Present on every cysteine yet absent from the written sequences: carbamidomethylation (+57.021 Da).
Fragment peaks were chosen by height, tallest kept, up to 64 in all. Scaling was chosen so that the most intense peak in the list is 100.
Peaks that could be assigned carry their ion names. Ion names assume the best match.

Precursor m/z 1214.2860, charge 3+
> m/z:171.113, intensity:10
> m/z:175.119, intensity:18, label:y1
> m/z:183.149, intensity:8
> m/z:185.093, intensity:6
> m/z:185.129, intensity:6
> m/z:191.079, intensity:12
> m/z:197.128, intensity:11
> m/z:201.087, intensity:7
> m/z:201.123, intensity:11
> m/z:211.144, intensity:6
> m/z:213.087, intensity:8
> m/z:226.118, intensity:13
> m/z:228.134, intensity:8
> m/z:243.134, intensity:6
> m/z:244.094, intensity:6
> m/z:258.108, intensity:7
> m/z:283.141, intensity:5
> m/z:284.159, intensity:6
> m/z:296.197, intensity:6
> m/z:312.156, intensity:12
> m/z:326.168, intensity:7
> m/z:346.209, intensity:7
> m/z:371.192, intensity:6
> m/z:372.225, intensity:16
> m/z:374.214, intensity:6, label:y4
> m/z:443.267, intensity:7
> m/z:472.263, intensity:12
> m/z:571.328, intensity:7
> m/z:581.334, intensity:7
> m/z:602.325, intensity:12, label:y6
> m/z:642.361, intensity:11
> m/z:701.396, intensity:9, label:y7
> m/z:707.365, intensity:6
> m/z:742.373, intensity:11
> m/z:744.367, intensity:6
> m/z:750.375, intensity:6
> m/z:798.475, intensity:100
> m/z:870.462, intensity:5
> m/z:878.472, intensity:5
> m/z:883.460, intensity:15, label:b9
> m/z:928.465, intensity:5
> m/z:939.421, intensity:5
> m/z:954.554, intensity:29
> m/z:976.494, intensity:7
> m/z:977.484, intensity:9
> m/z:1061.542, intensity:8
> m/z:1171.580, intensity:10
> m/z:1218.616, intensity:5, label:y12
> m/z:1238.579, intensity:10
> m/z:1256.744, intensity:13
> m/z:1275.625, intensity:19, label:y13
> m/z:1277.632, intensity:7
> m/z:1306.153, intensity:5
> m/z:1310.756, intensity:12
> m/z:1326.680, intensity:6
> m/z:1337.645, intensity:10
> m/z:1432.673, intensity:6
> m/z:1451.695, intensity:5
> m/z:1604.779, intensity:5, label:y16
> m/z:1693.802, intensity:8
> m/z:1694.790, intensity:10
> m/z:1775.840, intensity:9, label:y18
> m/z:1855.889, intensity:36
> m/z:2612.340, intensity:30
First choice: ILGGEAQDVLITDGVITAVGNDLTGTEDATVVEAAGR
Estimated confidence: 90%
Chemical formula: C154H258N42O59
Error: -3.2 ppm
Intensity explained: 14%
Bonds covered: 9 of 36
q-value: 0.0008
Organism: Streptomyces rimosus
Order taken from the database: I1-V9, L10-V19, G20-N21, D22-T24, T26-T30, V32-E33, A34-G36

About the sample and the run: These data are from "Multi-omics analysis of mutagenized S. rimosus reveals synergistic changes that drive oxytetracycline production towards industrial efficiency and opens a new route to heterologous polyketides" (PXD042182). The sample was obtained from Streptomyces rimosus subsp. rimosus. Sample details: material: cells. The protease used was trypsin. Instrument = Q Exactive HF. Processing: isotope clusters collapsed and converted to charge 1; other peaks left as measured.